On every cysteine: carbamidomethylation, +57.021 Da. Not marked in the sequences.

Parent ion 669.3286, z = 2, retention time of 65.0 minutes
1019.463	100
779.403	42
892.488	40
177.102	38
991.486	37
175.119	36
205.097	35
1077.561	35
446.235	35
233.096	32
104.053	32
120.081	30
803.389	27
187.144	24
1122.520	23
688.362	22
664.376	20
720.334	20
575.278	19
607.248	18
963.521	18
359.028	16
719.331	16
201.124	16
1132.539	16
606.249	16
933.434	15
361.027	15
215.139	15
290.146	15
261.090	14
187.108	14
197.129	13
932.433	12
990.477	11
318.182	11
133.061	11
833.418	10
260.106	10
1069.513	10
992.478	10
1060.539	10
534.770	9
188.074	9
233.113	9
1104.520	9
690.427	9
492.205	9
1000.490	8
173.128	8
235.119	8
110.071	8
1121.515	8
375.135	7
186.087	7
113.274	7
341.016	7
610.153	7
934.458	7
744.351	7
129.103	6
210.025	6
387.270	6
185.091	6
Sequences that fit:
1) MENALDNYVIR	0.99
Modified residues: none; Monoisotopic mass: 1336.6445 Da; Backbone bonds with an ion: 7 of 10; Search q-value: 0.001; Observed mass: 1336.643 Da; Residues the ladder does not order: M1-E2, N7-Y8, V9-I10
Peak identities:
y1 +R: 175.119
y3 +VI: 387.270
y5 +NY: 664.376
y6 +D: 779.403
y7 +L: 892.488
y8 +A: 963.521
y9 +N: 1077.561
b2 +ME: 261.090
b3 +N: 375.135
y9-NH3: 1060.539
a2: 233.096
internal DNYV: 492.205
immonium M: 104.053

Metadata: The sample was prepared from Sus scrofa domesticus. Experimental condition: material: cerebellar synaptosome AMPA receptor complexes; treatment: GluA4 nanobody (Nb74) pull-down. Digestion protease: trypsin. The peptide ions were fragmented by HCD; the mass spectrometer was Q Exactive Plus.